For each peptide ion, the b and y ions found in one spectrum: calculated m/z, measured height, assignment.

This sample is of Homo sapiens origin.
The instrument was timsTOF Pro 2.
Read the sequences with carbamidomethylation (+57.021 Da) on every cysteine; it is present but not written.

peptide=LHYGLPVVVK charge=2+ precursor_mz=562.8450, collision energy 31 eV
246.18		18 [y2]
251.15		56 [b2]
345.25		11 [y3]
414.21		19 [b3]
471.24		11 [b4]
541.37		30 [y5]
584.32		31 [b5]
654.45		16 [y6]
681.37		5 [b6]
711.48		45 [y7]
780.44		34 [b7]
874.54		100 [y8]
879.51		33 [b8]
978.58		10 [b9]
1011.60		2 [y9]

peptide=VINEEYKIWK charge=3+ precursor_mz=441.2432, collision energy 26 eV
327.20		40 [b3]
333.19		76 [y2]
433.74		63 [y6++]
446.28		28 [y3]
498.26		32 [y7++]
555.28		76 [y8++]
574.37		40 [y4]
611.83		41 [y9++]
737.43		100 [y5]
866.48		40 [y6]
876.45		50 [b7]
995.52		57 [y7]
1109.56		40 [y8]

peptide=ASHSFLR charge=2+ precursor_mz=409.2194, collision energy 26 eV
288.20		11 [y2]
296.14		5 [b3]
383.17		6 [b4]
435.27		11 [y3]
522.30		100 [y4]
530.24		3 [b5]
643.32		5 [b6]
659.36		15 [y5]
746.39		8 [y6]

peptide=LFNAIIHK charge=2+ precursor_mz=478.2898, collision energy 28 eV
261.16		40 [b2]
284.17		13 [y2]
375.20		24 [b3]
397.26		30 [y3]
446.24		24 [b4]
510.34		28 [y4]
559.32		25 [b5]
581.38		17 [y5]
695.42		100 [y6]
842.49		33 [y7]

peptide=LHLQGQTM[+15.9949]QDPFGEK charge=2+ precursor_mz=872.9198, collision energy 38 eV
364.23		36 [b3]
492.29		45 [b4]
577.30		23 [y5]
677.37		100 [b6]
778.42		36 [b7]
820.38		62 [y7]
1168.54		32 [b10]
1253.55		35 [y11]
1381.61		25 [y12]

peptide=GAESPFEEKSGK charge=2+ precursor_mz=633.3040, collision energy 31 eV
291.17		32 [y3]
345.14		52 [b4]
419.26		24 [y4]
442.19		7 [b5]
548.30		42 [y5]
589.26		25 [b6]
677.35		39 [y6]
718.30		18 [b7]
824.41		58 [y7]
847.35		20 [b8]
921.47		100 [y8]
975.44		38 [b9]
1008.50		56 [y9]
1062.47		36 [b10]
1137.54		28 [y10]

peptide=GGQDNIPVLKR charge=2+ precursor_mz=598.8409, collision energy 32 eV
243.11		8 [b3]
303.21		8 [y2]
358.14		10 [b4]
416.30		8 [y3]
472.18		7 [b5]
515.37		8 [y4]
585.26		16 [b6]
612.42		100 [y5]
682.32		9 [b7]
725.50		19 [y6]
781.38		5 [b8]
839.55		25 [y7]
894.47		4 [b9]
954.57		28 [y8]
1022.56		8 [b10]
1082.63		4 [y9]

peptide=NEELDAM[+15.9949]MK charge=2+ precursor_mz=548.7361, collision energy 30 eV
244.09		53 [b2]
373.14		20 [b3]
425.19		35 [y3]
486.22		38 [b4]
496.23		32 [y4]
601.25		21 [b5]
611.25		100 [y5]
724.34		41 [y6]
819.32		18 [b7]
853.38		39 [y7]
982.42		14 [y8]

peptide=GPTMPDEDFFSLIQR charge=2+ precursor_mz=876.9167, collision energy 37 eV
256.13		49 [b3]
387.17		55 [b4]
416.26		54 [y3]
484.22		46 [b5]
529.35		43 [y4]
599.25		22 [b6]
616.38		30 [y5]
728.29		73 [b7]
763.45		57 [y6]
843.32		47 [b8]
910.51		28 [y7]
1025.54		52 [y8]
1137.46		41 [b10]
1154.58		40 [y9]
1337.57		47 [b12]
1366.66		100 [y11]

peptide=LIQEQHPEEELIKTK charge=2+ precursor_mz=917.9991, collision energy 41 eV
248.16		89 [y2]
376.26		75 [y3]
484.28		66 [b4]
489.34		93 [y4]
749.39		100 [b6]
846.45		84 [b7]
860.51		29 [y7]
975.49		33 [b8]
989.55		33 [y8]
1086.60		56 [y9]
1223.66		44 [y10]
1346.66		58 [b11]
1351.72		58 [y11]

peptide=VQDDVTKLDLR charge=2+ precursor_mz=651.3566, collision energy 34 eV
288.20		36 [y2]
403.23		100 [y3]
458.19		78 [b4]
516.31		57 [y4]
644.41		34 [y5]
745.46		45 [y6]
786.40		81 [b7]
844.53		19 [y7]
959.55		84 [y8]
1014.51		96 [b9]
1074.58		81 [y9]
1202.64		69 [y10]

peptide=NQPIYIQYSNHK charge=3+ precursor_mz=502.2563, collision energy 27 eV
243.11		40 [b2]
284.17		24 [y2]
340.16		6 [b3]
388.69		21 [y6++]
398.21		7 [y3]
453.25		22 [b4]
485.25		25 [y4]
526.76		36 [y8++]
583.30		20 [y9++]
616.31		15 [b5]
631.83		100 [y10++]
648.31		70 [y5]
695.86		16 [y11++]
729.39		26 [b6]
776.37		48 [y6]
857.45		6 [b7]
889.45		27 [y7]
1020.51		6 [b8]
1052.52		85 [y8]
1165.60		12 [y9]

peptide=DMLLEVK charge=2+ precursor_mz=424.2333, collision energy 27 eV
246.18		11 [y2]
247.07		5 [b2]
360.16		5 [b3]
375.22		26 [y3]
473.24		7 [b4]
488.31		42 [y4]
601.39		100 [y5]
701.35		5 [b6]
732.43		9 [y6]

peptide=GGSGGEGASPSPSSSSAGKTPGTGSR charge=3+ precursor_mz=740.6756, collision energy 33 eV
445.17		41 [b6]
466.25		31 [y10++]
502.19		24 [b7]
573.23		26 [b8]
574.29		49 [y6]
640.32		39 [y14++]
660.26		32 [b9]
675.34		35 [y7]
688.84		45 [y15++]
732.36		58 [y16++]
780.88		100 [y17++]
824.40		32 [y18++]
844.34		34 [b11]
859.92		35 [y19++]
888.43		97 [y20++]
941.40		20 [b12]
952.95		59 [y21++]
981.46		17 [y22++]
1009.97		61 [y23++]
1018.53		41 [y11]
1115.46		25 [b14]
1192.59		17 [y13]
1376.68		23 [y15]